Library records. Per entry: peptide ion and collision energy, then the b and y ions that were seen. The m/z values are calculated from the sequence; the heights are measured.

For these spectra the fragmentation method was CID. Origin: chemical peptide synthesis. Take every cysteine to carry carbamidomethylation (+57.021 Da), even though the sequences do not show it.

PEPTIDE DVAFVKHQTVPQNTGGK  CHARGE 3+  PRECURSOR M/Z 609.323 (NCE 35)
m/z:204.134; i:1; assignment:y2
m/z:215.103; i:10; assignment:b2
m/z:261.156; i:1; assignment:y3
m/z:286.140; i:10; assignment:b3
m/z:351.182; i:21; assignment:y7^2
m/z:362.203; i:1; assignment:y4
m/z:399.219; i:1; assignment:b7^2
m/z:400.717; i:2; assignment:y8^2
m/z:433.208; i:7; assignment:b4
m/z:451.241; i:1; assignment:y9^2
m/z:463.248; i:6; assignment:b8^2
m/z:476.246; i:3; assignment:y5
m/z:513.772; i:5; assignment:b9^2
m/z:515.270; i:2; assignment:y10^2
m/z:532.277; i:14; assignment:b5
m/z:563.306; i:26; assignment:b10^2
m/z:583.799; i:6; assignment:y11^2
m/z:604.305; i:1; assignment:y6
m/z:647.847; i:10; assignment:y12^2
m/z:660.372; i:1; assignment:b6
m/z:697.381; i:13; assignment:y13^2
m/z:701.358; i:100; assignment:y7
m/z:732.883; i:1; assignment:b13^2
m/z:770.915; i:35; assignment:y14^2
m/z:783.407; i:1; assignment:b14^2
m/z:797.430; i:13; assignment:b7
m/z:800.426; i:7; assignment:y8
m/z:806.434; i:87; assignment:y15^2
m/z:811.918; i:1; assignment:b15^2
m/z:840.429; i:7; assignment:b16^2
m/z:855.968; i:1; assignment:y16^2
m/z:901.474; i:6; assignment:y9
m/z:925.489; i:1; assignment:b8
m/z:1026.537; i:1; assignment:b9
m/z:1029.532; i:1; assignment:y10
m/z:1125.605; i:5; assignment:b10
m/z:1166.591; i:2; assignment:y11
m/z:1294.686; i:1; assignment:y12
m/z:1393.755; i:1; assignment:y13

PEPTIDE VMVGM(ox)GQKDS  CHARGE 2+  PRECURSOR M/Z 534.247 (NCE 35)
m/z:221.077; i:5; assignment:y2
m/z:231.116; i:38; assignment:b2
m/z:330.185; i:11; assignment:b3
m/z:341.147; i:1; assignment:y6^2
m/z:349.172; i:15; assignment:y3
m/z:369.658; i:1; assignment:y7^2
m/z:387.206; i:4; assignment:b4
m/z:419.192; i:36; assignment:y8^2
m/z:424.212; i:3; assignment:b8^2
m/z:477.230; i:2; assignment:y4
m/z:481.725; i:100; assignment:b9^2
m/z:484.712; i:13; assignment:y9^2
m/z:591.263; i:2; assignment:b6
m/z:681.287; i:7; assignment:y6
m/z:719.321; i:13; assignment:b7
m/z:738.309; i:63; assignment:y7
m/z:837.377; i:92; assignment:y8
m/z:847.416; i:14; assignment:b8
m/z:962.443; i:3; assignment:b9
m/z:968.418; i:5; assignment:y9

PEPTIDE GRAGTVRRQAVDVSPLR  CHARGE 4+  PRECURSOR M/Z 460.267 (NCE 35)
m/z:143.087; i:1; assignment:b3^2
m/z:175.119; i:5; assignment:y1
m/z:193.132; i:1; assignment:y3^2
m/z:214.130; i:1; assignment:b2
m/z:222.122; i:1; assignment:b5^2
m/z:236.648; i:1; assignment:y4^2
m/z:271.656; i:1; assignment:b6^2
m/z:285.507; i:2; assignment:b8^3
m/z:286.182; i:1; assignment:y5^2
m/z:288.203; i:1; assignment:y2
m/z:328.193; i:2; assignment:b9^3
m/z:349.706; i:1; assignment:b7^2
m/z:351.872; i:2; assignment:b10^3
m/z:380.888; i:1; assignment:y10^3
m/z:384.895; i:13; assignment:b11^3
m/z:385.256; i:13; assignment:y3
m/z:393.229; i:1; assignment:y7^2
m/z:423.237; i:100; assignment:b12^3
m/z:427.757; i:2; assignment:b8^2
m/z:443.236; i:1; assignment:b5
m/z:456.260; i:1; assignment:b13^3
m/z:465.944; i:1; assignment:y12^3
m/z:472.288; i:9; assignment:y4
m/z:485.271; i:12; assignment:b14^3
m/z:491.786; i:1; assignment:b9^2
m/z:492.777; i:1; assignment:y9^2
m/z:517.622; i:6; assignment:b15^3
m/z:518.634; i:1; assignment:y14^3
m/z:542.305; i:12; assignment:b6
m/z:542.313; i:12; assignment:y15^3
m/z:571.356; i:24; assignment:y5
m/z:576.839; i:2; assignment:b11^2
m/z:594.347; i:1; assignment:y16^3
m/z:634.353; i:1; assignment:b12^2
m/z:648.878; i:1; assignment:y11^2
m/z:683.887; i:1; assignment:b13^2
m/z:686.383; i:4; assignment:y6
m/z:698.406; i:1; assignment:b7
m/z:698.413; i:1; assignment:y12^2
m/z:727.403; i:1; assignment:b14^2
m/z:748.936; i:1; assignment:y13^2
m/z:775.929; i:1; assignment:b15^2
m/z:777.447; i:1; assignment:y14^2
m/z:785.452; i:1; assignment:y7
m/z:856.489; i:1; assignment:y8
m/z:984.547; i:1; assignment:y9

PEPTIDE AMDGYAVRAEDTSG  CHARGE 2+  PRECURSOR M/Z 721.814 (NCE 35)
m/z:264.119; i:5; assignment:y3
m/z:318.112; i:5; assignment:b3
m/z:368.167; i:1; assignment:y7^2
m/z:375.133; i:2; assignment:b4
m/z:379.146; i:11; assignment:y4
m/z:453.220; i:1; assignment:y9^2
m/z:468.224; i:1; assignment:b9^2
m/z:508.189; i:6; assignment:y5
m/z:538.197; i:15; assignment:b5
m/z:563.262; i:1; assignment:y11^2
m/z:579.226; i:17; assignment:y6
m/z:590.259; i:9; assignment:b11^2
m/z:609.234; i:25; assignment:b6
m/z:620.776; i:7; assignment:y12^2
m/z:640.782; i:100; assignment:b12^2
m/z:684.298; i:63; assignment:b13^2
m/z:686.296; i:6; assignment:y13^2
m/z:708.302; i:25; assignment:b7
m/z:735.327; i:60; assignment:y7
m/z:834.395; i:34; assignment:y8
m/z:864.403; i:34; assignment:b8
m/z:905.432; i:59; assignment:y9
m/z:935.440; i:20; assignment:b9
m/z:1064.483; i:59; assignment:b10
m/z:1068.496; i:5; assignment:y10
m/z:1125.517; i:11; assignment:y11
m/z:1179.510; i:33; assignment:b11
m/z:1240.544; i:15; assignment:y12
m/z:1280.558; i:12; assignment:b12
m/z:1367.590; i:1; assignment:b13

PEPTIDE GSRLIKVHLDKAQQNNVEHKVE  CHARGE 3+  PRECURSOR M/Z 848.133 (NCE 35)
m/z:264.169; i:1; assignment:b5^2
m/z:301.162; i:4; assignment:b3
m/z:321.166; i:1; assignment:y5^2
m/z:328.216; i:3; assignment:b6^2
m/z:375.224; i:13; assignment:y3
m/z:414.246; i:6; assignment:b4
m/z:446.280; i:11; assignment:b8^2
m/z:502.822; i:12; assignment:b9^2
m/z:512.283; i:20; assignment:y4
m/z:527.330; i:6; assignment:b5
m/z:560.335; i:35; assignment:b10^2
m/z:612.802; i:4; assignment:y10^2
m/z:624.383; i:40; assignment:b11^2
m/z:641.325; i:7; assignment:y5
m/z:648.321; i:10; assignment:y11^2
m/z:655.425; i:14; assignment:b6
m/z:659.901; i:14; assignment:b12^2
m/z:712.368; i:36; assignment:y12^2
m/z:723.931; i:41; assignment:b13^2
m/z:740.394; i:21; assignment:y6
m/z:754.493; i:25; assignment:b7
m/z:769.882; i:12; assignment:y13^2
m/z:787.960; i:51; assignment:b14^2
m/z:826.424; i:42; assignment:y14^2
m/z:854.437; i:5; assignment:y7
m/z:891.552; i:20; assignment:b8
m/z:894.953; i:21; assignment:y15^2
m/z:902.003; i:14; assignment:b16^2
m/z:944.487; i:11; assignment:y16^2
m/z:951.537; i:40; assignment:b17^2
m/z:968.480; i:12; assignment:y8
m/z:1004.636; i:12; assignment:b9
m/z:1008.535; i:9; assignment:y17^2
m/z:1016.058; i:100; assignment:b18^2
m/z:1084.588; i:78; assignment:b19^2
m/z:1096.538; i:7; assignment:y9
m/z:1119.663; i:51; assignment:b10
m/z:1121.619; i:10; assignment:y19^2
m/z:1148.635; i:8; assignment:b20^2
m/z:1199.669; i:2; assignment:y20^2
m/z:1224.597; i:7; assignment:y10
m/z:1247.758; i:9; assignment:b11
m/z:1295.634; i:16; assignment:y11
m/z:1318.795; i:1; assignment:b12
m/z:1423.729; i:9; assignment:y12
m/z:1538.756; i:3; assignment:y13